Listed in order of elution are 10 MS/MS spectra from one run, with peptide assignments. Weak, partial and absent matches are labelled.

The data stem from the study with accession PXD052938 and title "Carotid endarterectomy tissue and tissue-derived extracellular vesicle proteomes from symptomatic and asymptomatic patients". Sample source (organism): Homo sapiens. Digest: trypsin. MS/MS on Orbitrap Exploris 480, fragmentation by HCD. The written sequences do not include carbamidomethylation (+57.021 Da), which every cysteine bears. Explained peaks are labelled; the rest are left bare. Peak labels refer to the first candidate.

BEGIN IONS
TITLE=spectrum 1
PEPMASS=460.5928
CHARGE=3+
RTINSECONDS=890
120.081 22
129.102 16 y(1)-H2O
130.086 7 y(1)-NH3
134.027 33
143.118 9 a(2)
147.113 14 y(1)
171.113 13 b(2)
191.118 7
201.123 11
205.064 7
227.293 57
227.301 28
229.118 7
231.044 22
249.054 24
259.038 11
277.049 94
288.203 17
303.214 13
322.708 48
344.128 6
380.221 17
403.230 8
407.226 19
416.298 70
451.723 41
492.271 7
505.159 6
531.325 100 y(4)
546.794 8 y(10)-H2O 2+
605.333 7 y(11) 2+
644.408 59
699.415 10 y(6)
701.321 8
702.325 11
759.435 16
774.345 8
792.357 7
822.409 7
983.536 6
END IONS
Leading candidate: VAVQGPEPARVEK - likely, 70%; alternatively other - long shot, 30%

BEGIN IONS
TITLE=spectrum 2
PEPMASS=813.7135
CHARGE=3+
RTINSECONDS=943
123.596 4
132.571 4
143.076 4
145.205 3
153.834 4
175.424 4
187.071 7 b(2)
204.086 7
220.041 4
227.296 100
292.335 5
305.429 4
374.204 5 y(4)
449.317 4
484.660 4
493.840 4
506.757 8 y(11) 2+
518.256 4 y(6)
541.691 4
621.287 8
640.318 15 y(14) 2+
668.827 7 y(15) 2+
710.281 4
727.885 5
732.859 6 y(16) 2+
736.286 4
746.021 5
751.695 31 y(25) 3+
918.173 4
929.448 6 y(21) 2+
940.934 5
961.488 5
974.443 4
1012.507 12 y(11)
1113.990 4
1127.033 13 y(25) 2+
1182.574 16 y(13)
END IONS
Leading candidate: GEP(+15.99)GPQGHAGAQGPP(+15.99)GPP(+15.99)GINGSP(+15.99)GGK - long shot, 35%; alternatively other - likely, 65%

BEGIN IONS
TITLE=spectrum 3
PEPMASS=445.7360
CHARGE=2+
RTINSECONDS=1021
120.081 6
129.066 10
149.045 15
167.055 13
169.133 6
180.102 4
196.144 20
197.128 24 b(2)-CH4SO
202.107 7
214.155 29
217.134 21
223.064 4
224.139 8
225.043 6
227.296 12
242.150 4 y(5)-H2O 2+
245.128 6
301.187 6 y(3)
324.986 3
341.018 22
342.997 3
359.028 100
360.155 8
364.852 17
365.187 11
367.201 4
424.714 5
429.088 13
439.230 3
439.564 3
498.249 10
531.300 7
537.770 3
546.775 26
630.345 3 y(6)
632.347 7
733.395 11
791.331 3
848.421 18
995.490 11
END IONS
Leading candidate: LM(+15.99)ESLPGK - long shot, 25%; alternatively other - likely, 75%

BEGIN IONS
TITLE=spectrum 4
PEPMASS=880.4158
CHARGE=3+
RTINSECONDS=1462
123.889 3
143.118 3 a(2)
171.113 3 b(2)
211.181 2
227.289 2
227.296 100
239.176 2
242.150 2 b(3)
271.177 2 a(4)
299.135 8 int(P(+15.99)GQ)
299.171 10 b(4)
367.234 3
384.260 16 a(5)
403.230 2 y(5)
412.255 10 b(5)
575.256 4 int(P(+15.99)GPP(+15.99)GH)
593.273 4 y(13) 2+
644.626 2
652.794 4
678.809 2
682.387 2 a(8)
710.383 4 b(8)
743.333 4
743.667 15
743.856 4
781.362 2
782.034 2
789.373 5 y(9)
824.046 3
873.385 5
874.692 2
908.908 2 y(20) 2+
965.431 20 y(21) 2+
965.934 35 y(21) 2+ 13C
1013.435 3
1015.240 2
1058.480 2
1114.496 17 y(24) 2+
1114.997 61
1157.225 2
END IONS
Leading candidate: GLAGLP(+15.99)GQP(+15.99)GPP(+15.99)GHP(+15.99)GPP(+15.99)GEP(+15.99)GTDGAAGK - long shot, 30%; alternatively other - likely, 70%

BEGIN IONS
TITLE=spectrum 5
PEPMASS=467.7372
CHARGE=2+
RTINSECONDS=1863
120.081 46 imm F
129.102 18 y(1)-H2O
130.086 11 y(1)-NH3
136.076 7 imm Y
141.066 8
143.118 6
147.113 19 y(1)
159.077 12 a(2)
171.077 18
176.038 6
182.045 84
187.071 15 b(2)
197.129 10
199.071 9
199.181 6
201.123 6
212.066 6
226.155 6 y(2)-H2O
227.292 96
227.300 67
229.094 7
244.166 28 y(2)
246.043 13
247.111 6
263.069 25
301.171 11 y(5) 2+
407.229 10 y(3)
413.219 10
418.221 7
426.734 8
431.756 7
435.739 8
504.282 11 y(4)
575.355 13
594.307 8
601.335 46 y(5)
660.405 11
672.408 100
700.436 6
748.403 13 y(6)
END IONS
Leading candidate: GEFPPYPK - near certain, 99%
Bonds covered: 6 of 7 | Protein match: Epsilon-sarcoglycan (SGCE, O43556) | Protein positions: 69-76 | Organism: Homo sapiens | Residues the ladder does not order: G1-E2

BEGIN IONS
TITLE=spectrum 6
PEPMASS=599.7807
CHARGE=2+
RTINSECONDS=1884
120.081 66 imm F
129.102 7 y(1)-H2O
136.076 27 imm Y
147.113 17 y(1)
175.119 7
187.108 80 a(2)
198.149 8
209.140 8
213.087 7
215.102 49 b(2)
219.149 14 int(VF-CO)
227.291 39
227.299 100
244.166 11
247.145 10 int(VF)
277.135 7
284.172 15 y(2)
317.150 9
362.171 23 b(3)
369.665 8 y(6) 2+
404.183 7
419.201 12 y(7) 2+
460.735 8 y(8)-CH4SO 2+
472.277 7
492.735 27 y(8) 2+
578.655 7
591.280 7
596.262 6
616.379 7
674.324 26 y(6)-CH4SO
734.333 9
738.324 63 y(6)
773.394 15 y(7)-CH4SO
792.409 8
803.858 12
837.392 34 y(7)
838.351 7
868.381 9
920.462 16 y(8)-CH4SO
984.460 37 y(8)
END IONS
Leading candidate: DVFVSM(+15.99)GYHK - near certain, 99%
Bonds covered: 5 of 9 | Protein match: Hyaluronan and proteoglycan link protein 1 (HAPLN1, P10915) | Protein positions: 93-102 | Organism: Homo sapiens | Peptide ends: one end was not made by the enzyme | Residues the ladder does not order: D1-V2, S5-Y8

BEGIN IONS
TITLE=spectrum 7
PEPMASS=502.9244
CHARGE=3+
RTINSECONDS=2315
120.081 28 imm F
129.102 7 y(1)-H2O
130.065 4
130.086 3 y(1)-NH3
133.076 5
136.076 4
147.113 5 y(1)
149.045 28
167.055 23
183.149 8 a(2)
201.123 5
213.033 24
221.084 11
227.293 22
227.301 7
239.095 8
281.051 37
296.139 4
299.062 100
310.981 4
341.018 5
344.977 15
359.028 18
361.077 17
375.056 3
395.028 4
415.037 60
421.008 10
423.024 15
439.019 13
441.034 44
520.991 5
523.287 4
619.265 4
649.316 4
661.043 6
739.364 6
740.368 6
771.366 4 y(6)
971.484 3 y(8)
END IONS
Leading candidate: PISTHTVDFTFNK - toss-up, 55%; alternatively other - toss-up, 45%

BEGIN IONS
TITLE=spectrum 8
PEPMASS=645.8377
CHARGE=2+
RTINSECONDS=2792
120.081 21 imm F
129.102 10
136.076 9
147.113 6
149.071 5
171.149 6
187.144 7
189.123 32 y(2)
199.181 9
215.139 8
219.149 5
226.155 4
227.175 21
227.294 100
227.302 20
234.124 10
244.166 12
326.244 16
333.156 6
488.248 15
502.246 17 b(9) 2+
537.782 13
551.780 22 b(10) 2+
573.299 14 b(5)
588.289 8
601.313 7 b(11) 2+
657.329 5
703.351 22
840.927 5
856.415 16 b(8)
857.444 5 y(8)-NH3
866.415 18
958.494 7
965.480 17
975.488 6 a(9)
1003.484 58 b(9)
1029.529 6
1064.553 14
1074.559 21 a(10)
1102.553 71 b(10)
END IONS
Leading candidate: SSELRPGEFVVA - very likely, 85%; alternatively other - long shot, 15%
Bonds covered: 5 of 11 | Protein match: Serine protease HTRA1 (HTRA1, Q92743) | Protein positions: 270-281 | Organism: Homo sapiens | Peptide ends: one end was not made by the enzyme | Residues the ladder does not order: S1-R5, P6-E8

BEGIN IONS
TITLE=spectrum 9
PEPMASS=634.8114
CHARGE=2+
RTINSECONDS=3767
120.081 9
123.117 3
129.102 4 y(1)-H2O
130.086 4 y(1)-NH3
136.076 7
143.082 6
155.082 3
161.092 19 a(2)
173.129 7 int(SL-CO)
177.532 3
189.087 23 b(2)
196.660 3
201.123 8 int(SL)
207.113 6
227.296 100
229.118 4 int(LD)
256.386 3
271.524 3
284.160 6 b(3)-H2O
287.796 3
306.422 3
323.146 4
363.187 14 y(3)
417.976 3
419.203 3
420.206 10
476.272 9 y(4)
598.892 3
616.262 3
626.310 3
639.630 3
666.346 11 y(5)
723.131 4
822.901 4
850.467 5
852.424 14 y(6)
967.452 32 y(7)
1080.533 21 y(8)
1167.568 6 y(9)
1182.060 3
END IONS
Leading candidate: TSLDWW(+3.99)ITDK - very likely, 90%
Bonds covered: 7 of 9 | Protein match: Lysosome membrane protein 2 (SCARB2, Q14108) | Protein positions: 235-244 | Organism: Homo sapiens | Residues the ladder does not order: T8-K10

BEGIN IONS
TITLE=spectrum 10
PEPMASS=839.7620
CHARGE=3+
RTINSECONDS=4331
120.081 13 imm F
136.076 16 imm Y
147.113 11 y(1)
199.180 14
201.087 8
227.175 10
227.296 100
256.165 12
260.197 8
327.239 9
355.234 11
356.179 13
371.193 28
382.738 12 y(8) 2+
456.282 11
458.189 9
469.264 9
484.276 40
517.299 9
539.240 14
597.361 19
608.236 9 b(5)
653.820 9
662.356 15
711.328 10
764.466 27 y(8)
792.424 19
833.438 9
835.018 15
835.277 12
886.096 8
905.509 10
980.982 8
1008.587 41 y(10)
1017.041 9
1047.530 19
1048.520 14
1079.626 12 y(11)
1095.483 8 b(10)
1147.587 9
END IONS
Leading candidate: PAYEM(+15.99)PAFTAELTAPFPPVGAPVK - likely, 80%; alternatively P(+15.99)AYEMPAFTAELTAPFPPVGAPVK - long shot, 10%
Positional isomers that this scan does not fully resolve.
Protein match: Collagen alpha-1(VIII) chain (COL8A1, P27658) | Protein positions: 611-634 | Organism: Homo sapiens